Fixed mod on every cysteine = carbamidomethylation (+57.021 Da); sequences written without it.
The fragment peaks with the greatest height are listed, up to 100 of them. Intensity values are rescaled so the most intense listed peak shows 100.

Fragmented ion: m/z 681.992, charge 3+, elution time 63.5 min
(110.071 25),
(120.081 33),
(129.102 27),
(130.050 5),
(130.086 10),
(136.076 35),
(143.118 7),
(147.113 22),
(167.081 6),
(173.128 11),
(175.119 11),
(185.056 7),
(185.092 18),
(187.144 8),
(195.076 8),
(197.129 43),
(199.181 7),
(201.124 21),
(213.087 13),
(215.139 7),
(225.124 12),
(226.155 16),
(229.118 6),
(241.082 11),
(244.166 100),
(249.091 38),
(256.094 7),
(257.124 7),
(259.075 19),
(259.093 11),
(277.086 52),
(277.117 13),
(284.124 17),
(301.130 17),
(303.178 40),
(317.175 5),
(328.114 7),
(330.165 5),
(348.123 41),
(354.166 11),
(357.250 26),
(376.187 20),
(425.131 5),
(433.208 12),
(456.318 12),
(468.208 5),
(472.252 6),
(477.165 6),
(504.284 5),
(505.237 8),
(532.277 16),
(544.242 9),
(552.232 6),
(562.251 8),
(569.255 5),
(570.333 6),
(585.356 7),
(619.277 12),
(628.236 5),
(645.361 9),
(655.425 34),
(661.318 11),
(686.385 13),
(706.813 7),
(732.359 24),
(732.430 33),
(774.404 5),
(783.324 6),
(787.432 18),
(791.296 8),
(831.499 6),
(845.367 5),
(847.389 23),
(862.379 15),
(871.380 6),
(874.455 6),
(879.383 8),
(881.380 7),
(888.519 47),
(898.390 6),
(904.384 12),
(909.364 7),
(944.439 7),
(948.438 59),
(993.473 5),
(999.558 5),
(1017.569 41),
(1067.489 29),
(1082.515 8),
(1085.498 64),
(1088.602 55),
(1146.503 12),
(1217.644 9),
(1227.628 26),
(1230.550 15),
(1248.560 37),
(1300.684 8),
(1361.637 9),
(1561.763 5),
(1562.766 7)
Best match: [Gln->pyro-Glu]-QIEESLIYHTDLNSDQR, high
Mods: cyclisation to pyroglutamate on the N-terminus | Molecular formula: C87H134N24O33 | Calculated monoisotopic mass: 2042.9545 Da | Matched intensity: 29% | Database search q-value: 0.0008
Labelled peaks:
- y1, 175.119
- y2, 303.178
- y4, 505.237
- y5, 619.277
- y6, 732.359
- y7, 847.389
- y8, 948.438
- y9, 1085.498
- y10, 1248.560
- y11, 1361.637
- y13, 1561.763
- b2, 225.124
- b3, 354.166
- y9-H2O, 1067.489
- y10-H2O, 1230.550
- b5-H2O, 552.232
- a2, 197.129
- int. ESL, 330.165
- immonium H, 110.071
- immonium Y, 136.076
- y13 isotope, 1562.766
Probable second peptide in the scan: M[Oxidation]EAEGVFEVLPK/2 at m/z 682.84, with y1 147.113, y2 244.166, b2 277.086, b3 348.123, y3 357.250, y4 456.318, b4 477.165, y5 585.356, y6 732.430, y7 831.499, y8 888.519, b8 909.364, y10 1088.602, y11 1217.644

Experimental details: Proteolytic enzyme: trypsin. Recorded on Orbitrap Exploris 480.